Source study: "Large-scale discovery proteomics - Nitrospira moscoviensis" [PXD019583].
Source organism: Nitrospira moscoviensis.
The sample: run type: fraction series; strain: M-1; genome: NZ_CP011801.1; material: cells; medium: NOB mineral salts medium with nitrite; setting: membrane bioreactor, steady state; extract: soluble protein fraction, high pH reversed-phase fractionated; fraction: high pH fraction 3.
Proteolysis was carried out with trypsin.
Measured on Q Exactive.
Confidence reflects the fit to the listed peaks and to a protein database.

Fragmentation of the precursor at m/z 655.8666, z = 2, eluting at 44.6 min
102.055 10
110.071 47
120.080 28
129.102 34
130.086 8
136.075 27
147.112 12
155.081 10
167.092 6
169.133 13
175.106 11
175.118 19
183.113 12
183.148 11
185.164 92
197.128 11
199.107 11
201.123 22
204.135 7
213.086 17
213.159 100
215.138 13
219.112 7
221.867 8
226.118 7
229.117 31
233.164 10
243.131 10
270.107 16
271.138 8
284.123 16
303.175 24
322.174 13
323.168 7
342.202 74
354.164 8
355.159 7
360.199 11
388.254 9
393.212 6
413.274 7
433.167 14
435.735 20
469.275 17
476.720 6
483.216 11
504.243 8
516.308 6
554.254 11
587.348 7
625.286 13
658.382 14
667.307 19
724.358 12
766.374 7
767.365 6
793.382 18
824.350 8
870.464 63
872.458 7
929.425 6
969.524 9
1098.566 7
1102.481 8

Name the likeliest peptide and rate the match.
1. IVEVPDAAGAAAVK | 0.99

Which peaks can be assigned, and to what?
- 213.16: b2
- 185.16: a2
- 342.20: b3
- 870.46: y10
- 129.10: y1-18
- 435.74: y10(2+)
- 284.12: internal PDA
- 658.38: y8
- 147.11: y1
- 483.22: internal PDAAGA
- 102.06: imm(E)
- 388.25: y4
- 969.52: y11
- 271.14: internal AAGA
- 130.09: y1-17
- 587.35: y7
- 355.16: internal PDAA
- 1098.57: y12
- 516.31: y6

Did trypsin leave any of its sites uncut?
None were missed.

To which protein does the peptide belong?
UDP-N-acetylmuramoyl-tripeptide--D-alanyl-D-alanine ligase (murF, A0A0K2G873), residues 431 to 444.

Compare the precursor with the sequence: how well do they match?
Theory gives m/z 655.8694; the error is then -4.2 ppm.